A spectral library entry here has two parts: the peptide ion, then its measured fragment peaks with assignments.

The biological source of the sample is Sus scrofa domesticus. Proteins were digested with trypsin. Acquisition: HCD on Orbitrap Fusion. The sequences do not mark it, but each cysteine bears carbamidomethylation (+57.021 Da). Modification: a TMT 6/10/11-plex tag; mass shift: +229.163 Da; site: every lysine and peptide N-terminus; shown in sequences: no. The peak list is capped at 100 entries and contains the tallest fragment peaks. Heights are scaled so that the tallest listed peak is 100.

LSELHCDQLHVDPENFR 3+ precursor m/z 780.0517
110.071 35 Imm-H
120.081 2 Imm-F
133.043 3 Imm-C(cam)
173.149 2
173.489 15
173.499 10
175.118 11 y1
175.156 2
188.159 3
209.139 4 HV-CO internal
230.170 32 intact tag
234.123 3
237.134 4 HV internal
248.180 6
251.150 4 LH internal
298.096 2 HC internal
315.259 4 a1
334.150 2
341.145 2 PEN internal
343.253 4 b1
345.196 4
352.162 4 HVD internal
376.275 15
391.241 3
404.122 3 CDQ internal
405.239 8 b5++
413.123 3 HCD internal
413.752 3
419.204 3 y3-NH3
436.229 7 y3
466.775 5
471.258 6
474.239 2
480.774 3
485.256 5 b6++
488.214 3 PENF internal
489.359 8
507.243 4 y8++
531.335 4 a3
542.768 30 b7++
551.281 15
559.328 23 b3
559.807 3
572.816 3
575.289 3
586.812 11
592.799 9
597.374 3
603.283 4
606.797 27 b8++
609.805 2
617.418 9
618.811 5 y10-H2O++
629.358 5
643.354 5
644.309 2 y5-H2O
644.418 4 a4
645.296 3 y5-NH3
649.342 5
654.261 3
662.324 100 y5
663.839 4
672.412 28 b4
674.797 10
674.997 8
675.198 4
693.395 5
707.385 9
717.870 4
729.423 4
729.758 6
730.501 8
731.872 3 b10++
739.381 3
748.401 3
752.429 6
757.769 2
757.907 4
758.104 38
771.904 13
773.762 2
777.351 8 y6
804.713 2
809.470 10 b5
828.444 6
835.525 3
838.913 4 b12++
859.543 5
876.420 10 y7
892.479 5
987.597 4
1013.477 11 y8
1058.089 11
1059.593 14
1084.527 8 b7
1090.093 3
1092.095 4
1100.680 3
1126.566 2 y9
1212.585 5 b8
Confidence: almost certain, 99%

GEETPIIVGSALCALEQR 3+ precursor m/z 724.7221
101.071 2 Imm-Q
102.055 3 Imm-E
103.983 2
104.097 2
106.234 2
112.076 7
115.086 2
117.565 2
120.081 17
120.084 2
136.076 4
157.097 5 VG internal
157.133 4
158.092 7 y1-NH3
173.487 14
173.497 35
175.119 14 y1
183.149 8 PI-CO internal
185.165 4
198.087 6
208.887 4
211.143 4 PI internal
213.087 5
215.139 3
226.118 7
227.101 4
230.170 22 intact tag
232.075 5 CA internal
238.118 3
244.092 4
248.181 23
254.149 5
285.168 5 y2-H2O
286.151 6 y2-NH3
303.177 26 y2
309.667 5
314.660 8
345.159 6 ALC internal
350.178 5
358.195 6
363.186 12
372.693 4
376.275 33
416.234 8 b2
428.735 11
432.219 12 y3
447.313 8
473.328 9
485.277 13
489.358 5
504.334 11
517.282 6 a3
523.343 4
534.815 5
545.277 13 b3
547.309 4
590.405 4
602.300 5
603.401 8
616.341 13 y5
628.313 30 b4-H2O
632.392 7
638.240 4
646.324 67 b4
686.364 4
699.348 5
700.397 10
728.440 5
748.107 5
750.471 6
776.372 38 y6
780.450 5
799.456 6
828.466 19 a6
856.461 100 b6
859.482 7
860.419 5
889.456 29 y7
941.548 5 a7
960.490 6 y8
969.545 33 b7
971.534 9
985.514 10
990.515 4
1047.522 8 y9
1104.547 28 y10
1203.612 13 y11
1209.744 4
1337.839 4
Confidence: almost certain, 99%

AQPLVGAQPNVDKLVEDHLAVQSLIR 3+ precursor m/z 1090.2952
110.071 5 Imm-H
138.055 8
169.097 5
173.150 5
173.487 16
173.496 54
175.119 18 y1
183.148 8
185.092 6
188.159 5
204.086 5
211.144 8
230.170 100 intact tag
245.077 13
248.181 13
256.129 5
273.212 12 a1
287.192 11
301.207 30 b1
318.234 5
328.114 5
356.108 7
374.119 5
376.276 64
401.272 12 a2
402.114 10
429.266 64 b2
469.334 11
475.345 15
497.328 15
504.335 12
513.147 7
515.304 5
531.157 10
556.362 5
584.361 28
605.383 13
611.409 9 a4
614.195 5
627.404 10
639.404 18 b4
645.452 5
646.454 6
647.367 13
655.398 48
679.222 11
692.414 10
697.232 30
710.478 6 a5
715.242 12
715.453 4 y6
722.754 6
726.474 11
738.473 13 b5
754.467 59
763.451 12
768.268 8
786.281 14
786.487 6 y7
789.502 9
790.506 9
791.113 6
795.491 5 b6
797.509 6
825.504 71
843.438 6
860.817 6
864.502 10
866.527 8 b7
889.026 5 b13++
889.522 8 b13++ 13C
904.528 6
908.497 5
925.558 21 y14++
945.562 7 b14++
977.585 11
993.595 21
1025.213 6
1036.627 26 y9
1082.152 11
1084.625 7 parent-NH3+++
1092.071 32
1117.135 11 b17++
1138.155 11 y18++
1151.650 6 y10
1161.576 8
1162.581 9
1163.586 13
1171.673 4
1181.600 6
1186.166 5
1187.721 15
1261.650 7
1262.649 8
1266.701 5
1280.686 6 y11
1355.813 34
1376.744 4
1421.815 6
1426.845 14
Confidence: almost certain, 99%